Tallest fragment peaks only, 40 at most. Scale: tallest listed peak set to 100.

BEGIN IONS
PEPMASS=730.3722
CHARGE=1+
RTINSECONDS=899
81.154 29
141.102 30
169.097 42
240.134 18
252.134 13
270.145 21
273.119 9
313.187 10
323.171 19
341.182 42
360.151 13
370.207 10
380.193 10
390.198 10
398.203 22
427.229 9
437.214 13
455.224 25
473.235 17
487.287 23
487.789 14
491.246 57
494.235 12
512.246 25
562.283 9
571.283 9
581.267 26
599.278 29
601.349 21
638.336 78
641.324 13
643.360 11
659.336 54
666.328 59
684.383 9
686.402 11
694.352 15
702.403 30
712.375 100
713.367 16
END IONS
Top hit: APATGGGSL (confident)
PTMs: none
Formula: C30H51N9O12
Matched intensity: 56%
Bond coverage: 8 of 8
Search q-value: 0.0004
Protein match: Apolipoprotein L6 (APOL6, Q9BWW8)
Position in protein: 99-107
Peaks accounted for: [(390.198, "y5"), (491.246, "y6"), (562.283, "y7"), (659.336, "y8"), (169.097, "b2"), (240.134, "b3"), (341.182, "b4"), (398.203, "b5"), (455.224, "b6"), (512.246, "b7"), (599.278, "b8"), (473.235, "y6-H2O"), (641.324, "y8-H2O"), (323.171, "b4-H2O"), (380.193, "b5-H2O"), (437.214, "b6-H2O"), (494.235, "b7-H2O"), (581.267, "b8-H2O"), (141.102, "a2"), (313.187, "a4"), (370.207, "a5"), (427.229, "a6"), (571.283, "a8"), (252.134, "internal PAT-H2O"), (270.145, "internal PAT"), (273.119, "internal TGGG")]

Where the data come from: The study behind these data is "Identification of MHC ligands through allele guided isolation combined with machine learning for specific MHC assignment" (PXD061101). Sample species: Homo sapiens. Sample details: strain: LP-1; material: cell line MHC class I immunopeptides; extract: 20% acetonitrile C18 elution. The analysis was done without digesting the sample with a protease. Instrument: Q Exactive; fragmentation: HCD.